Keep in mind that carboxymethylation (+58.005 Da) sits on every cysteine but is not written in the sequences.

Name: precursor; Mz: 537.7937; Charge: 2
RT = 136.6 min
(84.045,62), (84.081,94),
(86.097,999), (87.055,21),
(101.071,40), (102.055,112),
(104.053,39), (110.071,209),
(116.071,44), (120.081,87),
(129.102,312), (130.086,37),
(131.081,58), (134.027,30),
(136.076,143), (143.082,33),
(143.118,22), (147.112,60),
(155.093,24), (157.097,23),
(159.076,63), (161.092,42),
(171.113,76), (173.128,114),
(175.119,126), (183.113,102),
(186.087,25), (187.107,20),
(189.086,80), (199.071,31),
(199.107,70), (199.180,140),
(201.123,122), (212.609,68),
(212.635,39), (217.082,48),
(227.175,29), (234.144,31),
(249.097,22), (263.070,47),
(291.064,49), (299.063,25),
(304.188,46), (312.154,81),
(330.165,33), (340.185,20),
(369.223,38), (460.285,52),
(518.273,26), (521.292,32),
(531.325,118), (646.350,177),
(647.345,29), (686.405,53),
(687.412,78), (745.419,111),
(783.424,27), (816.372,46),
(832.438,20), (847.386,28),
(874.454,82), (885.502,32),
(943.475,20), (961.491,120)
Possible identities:
1) ISEVDASVVR	secure
Mods: none
Monoisotopic mass: 1073.5717 Da
Mass error: +1.1 ppm
Backbone bonds with an ion: 7 of 9
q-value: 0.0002
Peak annotations: y(1) = 175.119, y(4) = 460.285, y(5) = 531.325, y(6) = 646.350, y(7) = 745.419, y(8) = 874.454, y(9) = 961.491, b(2) = 201.123, b(3) = 330.165, y(9)-H2O = 943.475, b(2)-H2O = 183.113, b(3)-H2O = 312.154, a(2) = 173.128, int. AS-CO = 131.081, int. AS = 159.076, int. SV = 187.107, int. SE-CO = 189.086, int. SE-H2O = 199.071, int. SE = 217.082, imm(E-H2O) = 84.045, imm(L/I) = 86.097, imm(E) = 102.055

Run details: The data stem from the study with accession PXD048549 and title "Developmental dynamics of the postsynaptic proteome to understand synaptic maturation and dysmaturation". The study covers Callithrix jacchus and Mus musculus. The peptides come from proteins digested with trypsin. The measurements used Q Exactive HF-X as the mass spectrometer and HCD for fragmentation.